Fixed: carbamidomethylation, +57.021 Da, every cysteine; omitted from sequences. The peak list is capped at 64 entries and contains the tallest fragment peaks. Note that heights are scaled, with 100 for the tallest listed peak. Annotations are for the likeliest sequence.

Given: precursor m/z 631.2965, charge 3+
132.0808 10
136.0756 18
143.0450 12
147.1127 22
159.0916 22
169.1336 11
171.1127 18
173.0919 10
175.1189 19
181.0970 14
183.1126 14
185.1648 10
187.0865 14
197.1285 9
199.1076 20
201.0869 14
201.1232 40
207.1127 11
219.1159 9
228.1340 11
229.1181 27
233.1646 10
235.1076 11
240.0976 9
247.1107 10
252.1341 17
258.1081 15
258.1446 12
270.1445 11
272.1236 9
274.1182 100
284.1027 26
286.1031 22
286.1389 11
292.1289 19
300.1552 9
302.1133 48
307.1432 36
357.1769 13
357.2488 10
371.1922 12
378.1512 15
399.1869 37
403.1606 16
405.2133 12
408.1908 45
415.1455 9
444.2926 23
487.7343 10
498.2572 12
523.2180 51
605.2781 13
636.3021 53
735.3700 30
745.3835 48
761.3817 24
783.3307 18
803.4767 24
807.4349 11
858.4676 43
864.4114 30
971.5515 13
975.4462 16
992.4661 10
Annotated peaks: 147.1127: y1, 159.0916: W immonium, 171.1127: int TP-CO, 173.0919: int TA, 181.0970: int TP-H2O, 199.1076: int TP, 201.0869: int AE, 201.1232: int EV-CO, 228.1340: int VQ, 229.1181: int EV, 240.0976: int QE-H2O, 252.1341: int PTA-H2O, 258.1081: int QE, 270.1445: int PTA, 274.1182: a2, 284.1027: b2-H2O, 300.1552: int TPT, 302.1133: b2, 307.1432: y2, 357.1769: int EVQ, 371.1922: int TPTA, 399.1869: int PTAE, 403.1606: b3, 408.1908: y3, 487.7343: y8-H2O 2+, 498.2572: int PTAEV, 523.2180: y4, 636.3021: y5, 735.3700: y6, 783.3307: b7-H2O, 864.4114: y7, 975.4462: y8-NH3, 992.4661: y8
Putative peptide: DWTPTAEVQEVIDTCK [0.99]
Mods: only the fixed ones
Formula: C81H126N20O30S
Monoisotopic mass: 1890.8669 Da
Mass error: +0.4 ppm
Share of listed intensity explained: 63%
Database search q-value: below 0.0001
Organism: Aliivibrio salmonicida
Measured neutral mass: 1890.868 Da

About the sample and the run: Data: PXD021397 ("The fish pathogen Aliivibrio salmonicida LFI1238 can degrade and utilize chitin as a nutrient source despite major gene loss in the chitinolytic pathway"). Species of origin: Aliivibrio salmonicida LFI1238. Conditions of this sample: strain: LFI1238; medium: minimal medium with 1% beta-chitin as sole carbon source; time: mid-exponential phase. The enzyme used for digestion was trypsin. Recorded with HCD fragmentation (instrument: Q Exactive).